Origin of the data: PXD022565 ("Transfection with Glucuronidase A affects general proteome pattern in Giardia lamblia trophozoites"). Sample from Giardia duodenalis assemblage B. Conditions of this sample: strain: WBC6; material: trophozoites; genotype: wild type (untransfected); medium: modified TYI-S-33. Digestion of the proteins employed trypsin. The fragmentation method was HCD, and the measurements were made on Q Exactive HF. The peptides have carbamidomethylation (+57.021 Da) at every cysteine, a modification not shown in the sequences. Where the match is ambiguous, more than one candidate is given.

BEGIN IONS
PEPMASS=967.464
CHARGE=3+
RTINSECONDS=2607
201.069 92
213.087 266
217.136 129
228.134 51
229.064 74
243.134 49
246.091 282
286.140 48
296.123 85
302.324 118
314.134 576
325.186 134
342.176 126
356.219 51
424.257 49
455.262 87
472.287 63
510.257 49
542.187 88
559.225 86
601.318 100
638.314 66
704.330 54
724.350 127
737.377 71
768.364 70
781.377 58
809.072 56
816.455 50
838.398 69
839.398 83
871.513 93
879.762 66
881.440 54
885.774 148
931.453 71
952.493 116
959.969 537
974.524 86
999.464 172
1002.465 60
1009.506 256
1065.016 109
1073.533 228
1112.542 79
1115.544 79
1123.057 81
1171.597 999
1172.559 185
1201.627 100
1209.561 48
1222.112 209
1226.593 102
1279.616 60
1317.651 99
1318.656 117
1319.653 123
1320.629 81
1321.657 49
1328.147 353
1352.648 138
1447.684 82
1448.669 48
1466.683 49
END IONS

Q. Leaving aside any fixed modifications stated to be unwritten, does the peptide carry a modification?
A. Modifications to report: none.

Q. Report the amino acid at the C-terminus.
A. Arginine (R)

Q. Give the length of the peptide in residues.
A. A total of 26 residues.

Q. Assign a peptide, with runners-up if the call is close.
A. MNPDTPVQVGSVLDMDSQDREQAVIR
How sure: almost certain

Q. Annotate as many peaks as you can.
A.
y21++ 1171.597
internal PDT 314.134
y17++ 959.969
y24++ 1328.147
b2 246.091
internal PD 213.087
y18++ 1009.506
y19++ 1073.533
y22++ 1222.112
y24+++ 885.774
internal PVQ 325.186
y12++ 724.350
y24-NH3++ 1319.653
y19-NH3++ 1065.016
y10 1201.627
y10++ 601.318
y7 871.513
b5-NH3 542.187
b5 559.225
internal PDT-H2O 296.123
y12 1447.684
y20++ 1123.057
b2-NH3 229.064
y16++ 931.453
y14++ 838.398
internal PDTPVQ 638.314
y23++ 1279.616
internal VQ 228.134
internal PDTPV 510.257
b13-NH3 1321.657
internal PVQV 424.257